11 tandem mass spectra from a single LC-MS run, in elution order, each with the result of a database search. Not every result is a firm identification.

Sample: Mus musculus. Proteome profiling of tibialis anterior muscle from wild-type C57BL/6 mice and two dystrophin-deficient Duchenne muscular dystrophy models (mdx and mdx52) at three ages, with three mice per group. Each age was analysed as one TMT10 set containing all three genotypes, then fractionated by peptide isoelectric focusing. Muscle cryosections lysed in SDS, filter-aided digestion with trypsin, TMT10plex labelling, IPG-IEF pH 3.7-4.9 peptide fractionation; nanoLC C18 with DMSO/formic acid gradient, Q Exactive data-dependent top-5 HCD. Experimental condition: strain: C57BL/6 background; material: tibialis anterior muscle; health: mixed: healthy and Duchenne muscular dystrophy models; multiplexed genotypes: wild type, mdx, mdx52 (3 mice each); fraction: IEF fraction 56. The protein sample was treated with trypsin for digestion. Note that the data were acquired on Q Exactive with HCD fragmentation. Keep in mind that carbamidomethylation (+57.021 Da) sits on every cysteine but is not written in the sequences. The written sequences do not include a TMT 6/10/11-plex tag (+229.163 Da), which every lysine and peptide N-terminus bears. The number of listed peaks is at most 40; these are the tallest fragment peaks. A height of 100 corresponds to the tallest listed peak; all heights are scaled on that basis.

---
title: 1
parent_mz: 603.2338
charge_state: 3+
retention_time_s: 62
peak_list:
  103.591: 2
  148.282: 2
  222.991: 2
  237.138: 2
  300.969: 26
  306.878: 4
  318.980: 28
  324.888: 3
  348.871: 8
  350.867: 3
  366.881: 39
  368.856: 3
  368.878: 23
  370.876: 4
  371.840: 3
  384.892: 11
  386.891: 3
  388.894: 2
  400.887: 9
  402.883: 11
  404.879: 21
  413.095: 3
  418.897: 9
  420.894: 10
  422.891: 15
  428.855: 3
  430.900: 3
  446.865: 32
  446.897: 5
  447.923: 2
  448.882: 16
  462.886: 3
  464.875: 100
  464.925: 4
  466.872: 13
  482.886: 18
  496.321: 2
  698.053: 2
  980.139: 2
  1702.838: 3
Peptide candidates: no reliable match

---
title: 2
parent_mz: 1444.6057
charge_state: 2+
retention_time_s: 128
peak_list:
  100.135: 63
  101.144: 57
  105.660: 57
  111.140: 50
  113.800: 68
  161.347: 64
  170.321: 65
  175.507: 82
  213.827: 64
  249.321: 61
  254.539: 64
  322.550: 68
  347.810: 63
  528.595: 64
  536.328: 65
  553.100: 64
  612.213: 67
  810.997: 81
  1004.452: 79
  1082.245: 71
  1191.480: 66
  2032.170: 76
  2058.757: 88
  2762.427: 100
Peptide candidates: unassigned

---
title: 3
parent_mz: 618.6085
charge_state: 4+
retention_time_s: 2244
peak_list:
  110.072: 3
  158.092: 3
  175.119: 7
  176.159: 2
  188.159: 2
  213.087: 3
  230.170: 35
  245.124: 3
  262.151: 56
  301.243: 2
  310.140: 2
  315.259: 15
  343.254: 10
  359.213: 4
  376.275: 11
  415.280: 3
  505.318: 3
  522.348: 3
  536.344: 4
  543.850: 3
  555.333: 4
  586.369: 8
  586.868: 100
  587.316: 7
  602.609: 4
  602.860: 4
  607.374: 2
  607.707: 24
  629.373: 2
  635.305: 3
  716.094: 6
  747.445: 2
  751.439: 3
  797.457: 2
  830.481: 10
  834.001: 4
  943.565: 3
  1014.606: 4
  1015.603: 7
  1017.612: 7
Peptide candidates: {"EIKLEM[Oxidation]KPPDIPDSR": "90%"}
Molecular formula: C101[13C]12H190N23[15N]3O32S
Precursor mass error: -1.0 ppm
Fragment assignments:
158.09,y1-NH3+
175.12,y1+
230.17,cleaved tag
245.12,y2-NH3+
262.15,y2+
310.14,int. PPD
359.21,b1+
415.28,b3++
536.34,b5++
587.32,y5+
602.61,precursor-CH4SO++++
602.86,precursor-CH4SO++++ M+1
635.31,int. PPDIPD

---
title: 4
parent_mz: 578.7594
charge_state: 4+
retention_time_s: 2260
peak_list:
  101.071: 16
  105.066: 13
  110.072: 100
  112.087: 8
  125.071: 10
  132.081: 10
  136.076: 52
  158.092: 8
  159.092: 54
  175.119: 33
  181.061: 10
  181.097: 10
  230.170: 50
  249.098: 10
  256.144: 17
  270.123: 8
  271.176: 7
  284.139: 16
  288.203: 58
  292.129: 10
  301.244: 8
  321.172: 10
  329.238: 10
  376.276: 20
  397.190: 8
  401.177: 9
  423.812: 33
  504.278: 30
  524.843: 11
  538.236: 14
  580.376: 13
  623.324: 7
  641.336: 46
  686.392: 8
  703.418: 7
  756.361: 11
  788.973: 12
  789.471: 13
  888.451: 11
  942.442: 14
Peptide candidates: no reliable match

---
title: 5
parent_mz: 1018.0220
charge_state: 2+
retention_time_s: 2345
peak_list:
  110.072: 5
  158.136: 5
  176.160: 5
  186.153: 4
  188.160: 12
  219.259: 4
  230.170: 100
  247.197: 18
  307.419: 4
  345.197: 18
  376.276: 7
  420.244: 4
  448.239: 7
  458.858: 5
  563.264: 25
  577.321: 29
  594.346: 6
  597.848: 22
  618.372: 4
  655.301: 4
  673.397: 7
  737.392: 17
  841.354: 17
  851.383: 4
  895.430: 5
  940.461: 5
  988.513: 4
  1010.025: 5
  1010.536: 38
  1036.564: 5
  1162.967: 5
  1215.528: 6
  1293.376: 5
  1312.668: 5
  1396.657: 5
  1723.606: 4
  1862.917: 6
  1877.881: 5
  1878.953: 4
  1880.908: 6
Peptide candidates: no reliable match

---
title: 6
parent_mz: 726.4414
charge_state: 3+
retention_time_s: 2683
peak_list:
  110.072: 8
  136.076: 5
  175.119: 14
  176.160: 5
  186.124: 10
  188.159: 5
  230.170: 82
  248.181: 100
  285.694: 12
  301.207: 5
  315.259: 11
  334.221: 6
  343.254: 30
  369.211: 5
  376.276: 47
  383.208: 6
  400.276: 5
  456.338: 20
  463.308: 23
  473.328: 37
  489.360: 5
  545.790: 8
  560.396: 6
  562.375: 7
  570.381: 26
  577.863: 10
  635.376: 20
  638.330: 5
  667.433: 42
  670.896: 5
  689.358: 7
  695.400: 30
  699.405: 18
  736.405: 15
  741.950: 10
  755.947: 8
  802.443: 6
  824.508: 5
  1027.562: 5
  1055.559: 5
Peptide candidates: {"LLPEKDDAGLPPPK": "99%"}
Molecular formula: C92[13C]12H172N19[15N]3O27
Precursor mass error: -2.4 ppm
Fragment assignments:
230.17,cleaved tag
285.69,y3++
315.26,a1+
334.22,y4++
343.25,b1+
376.28,y1+
456.34,b2+
473.33,y2+
570.38,y3+
577.86,b6++
635.38,b7++
667.43,y4+
670.90,b8++
699.41,b9++
755.95,b10++

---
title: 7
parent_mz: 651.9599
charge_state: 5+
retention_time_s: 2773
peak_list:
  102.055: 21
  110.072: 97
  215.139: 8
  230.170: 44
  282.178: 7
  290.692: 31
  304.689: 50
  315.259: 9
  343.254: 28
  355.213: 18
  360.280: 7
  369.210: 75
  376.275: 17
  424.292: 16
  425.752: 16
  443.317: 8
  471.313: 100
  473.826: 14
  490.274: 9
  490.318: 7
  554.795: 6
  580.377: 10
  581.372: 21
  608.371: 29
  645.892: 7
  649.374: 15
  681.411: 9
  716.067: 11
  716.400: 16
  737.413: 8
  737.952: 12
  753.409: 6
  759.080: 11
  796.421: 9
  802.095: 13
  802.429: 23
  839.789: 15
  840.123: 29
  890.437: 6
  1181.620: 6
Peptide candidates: unassigned

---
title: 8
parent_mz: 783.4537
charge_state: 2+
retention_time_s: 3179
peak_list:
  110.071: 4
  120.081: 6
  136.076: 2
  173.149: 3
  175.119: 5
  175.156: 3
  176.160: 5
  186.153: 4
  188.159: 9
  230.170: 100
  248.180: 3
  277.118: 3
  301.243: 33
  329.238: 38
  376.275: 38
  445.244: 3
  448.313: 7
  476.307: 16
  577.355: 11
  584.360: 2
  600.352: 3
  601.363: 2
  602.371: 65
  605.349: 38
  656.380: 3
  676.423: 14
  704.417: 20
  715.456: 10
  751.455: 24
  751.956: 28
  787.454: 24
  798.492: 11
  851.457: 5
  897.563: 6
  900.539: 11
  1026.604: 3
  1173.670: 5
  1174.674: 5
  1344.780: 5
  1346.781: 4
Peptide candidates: {"VFEVM[Oxidation]LPEK": "99%"}
Molecular formula: C67[13C]8H122N12[15N]2O19S
Precursor mass error: -0.8 ppm
Fragment assignments:
120.08,immonium F
230.17,cleaved tag
277.12,int. FE
301.24,a1+
329.24,b1+
376.28,y1+
448.31,a2+
476.31,b2+
577.36,a3+
584.36,y3-H2O+
602.37,y3+
605.35,b3+
676.42,a4+
704.42,b4+
715.46,y4+
751.46,precursor-CH4SO++
751.96,precursor-CH4SO++ M+1
787.45,b5-CH4SO+
798.49,y5-CH4SO+
851.46,b5+
897.56,y6-CH4SO+
900.54,b6-CH4SO+
1026.60,y7-CH4SO+
1173.67,y8-CH4SO+
1174.67,y8-CH4SO+ M+1

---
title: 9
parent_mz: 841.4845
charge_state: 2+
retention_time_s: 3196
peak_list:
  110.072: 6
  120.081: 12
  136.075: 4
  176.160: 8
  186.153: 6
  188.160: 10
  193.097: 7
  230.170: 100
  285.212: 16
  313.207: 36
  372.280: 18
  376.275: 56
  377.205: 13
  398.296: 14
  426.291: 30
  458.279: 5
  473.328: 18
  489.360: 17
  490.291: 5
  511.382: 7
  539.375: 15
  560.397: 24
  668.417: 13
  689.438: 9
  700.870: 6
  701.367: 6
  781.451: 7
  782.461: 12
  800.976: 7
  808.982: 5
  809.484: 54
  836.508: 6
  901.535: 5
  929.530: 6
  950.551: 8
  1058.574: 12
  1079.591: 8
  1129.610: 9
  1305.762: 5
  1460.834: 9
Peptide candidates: {"M[Oxidation]IIENFEALK": "99%"}
Molecular formula: C71[13C]8H130N14[15N]2O21S
Precursor mass error: +1.1 ppm
Fragment assignments:
120.08,immonium F
230.17,cleaved tag
376.28,y1+
377.21,b1+
426.29,b2-CH4SO+
489.36,y2+
490.29,b2+
539.38,b3-CH4SO+
560.40,y3+
668.42,b4-CH4SO+
689.44,y4+
782.46,b5-CH4SO+
809.48,precursor-CH4SO++
836.51,y5+
929.53,b6-CH4SO+
950.55,y6+
1058.57,b7-CH4SO+
1079.59,y7+
1129.61,b8-CH4SO+
1305.76,y9+

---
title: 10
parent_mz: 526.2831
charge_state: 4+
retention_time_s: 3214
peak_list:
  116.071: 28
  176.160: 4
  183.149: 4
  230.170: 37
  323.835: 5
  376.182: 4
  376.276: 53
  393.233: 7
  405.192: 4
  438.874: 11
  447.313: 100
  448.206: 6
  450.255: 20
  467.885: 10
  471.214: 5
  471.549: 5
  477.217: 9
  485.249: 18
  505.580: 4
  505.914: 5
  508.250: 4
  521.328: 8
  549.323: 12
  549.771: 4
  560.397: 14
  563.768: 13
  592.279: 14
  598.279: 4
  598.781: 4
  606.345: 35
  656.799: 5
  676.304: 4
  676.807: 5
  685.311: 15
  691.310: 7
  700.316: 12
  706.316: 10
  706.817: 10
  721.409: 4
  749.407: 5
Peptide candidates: not identified

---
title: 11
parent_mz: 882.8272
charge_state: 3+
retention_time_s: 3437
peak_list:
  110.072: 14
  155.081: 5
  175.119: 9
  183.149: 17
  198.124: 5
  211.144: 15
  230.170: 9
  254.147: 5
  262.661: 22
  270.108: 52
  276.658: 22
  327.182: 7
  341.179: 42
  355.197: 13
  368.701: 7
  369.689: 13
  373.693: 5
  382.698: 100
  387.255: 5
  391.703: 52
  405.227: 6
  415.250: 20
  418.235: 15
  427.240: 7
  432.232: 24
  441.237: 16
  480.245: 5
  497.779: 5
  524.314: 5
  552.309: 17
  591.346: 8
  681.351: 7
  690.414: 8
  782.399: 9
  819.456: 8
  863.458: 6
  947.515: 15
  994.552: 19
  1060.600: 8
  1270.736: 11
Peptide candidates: {"GQHETVIPGDLPLIQEVTTTLR": "99%"}
Molecular formula: C114[13C]4H197N30[15N]O37
Precursor mass error: +0.2 ppm
Fragment assignments:
110.07,immonium H
155.08,int. PG
175.12,y1+
183.15,int. IP-CO
211.14,int. IP
230.17,cleaved tag
270.11,int. PGD
276.66,b3++
341.18,b4++
382.70,b5-H2O++
387.26,a2+
391.70,b5++
415.25,b2+
432.23,b6-H2O++
441.24,b6++
480.25,int. PGDLP
497.78,b7++
524.31,a3+
552.31,b3+
591.35,y5+
681.35,b4+
690.41,y6+
782.40,b5+
819.46,y7+
863.46,b6-H2O+
947.52,y8+
994.55,b7+
1060.60,y9+
1270.74,y11+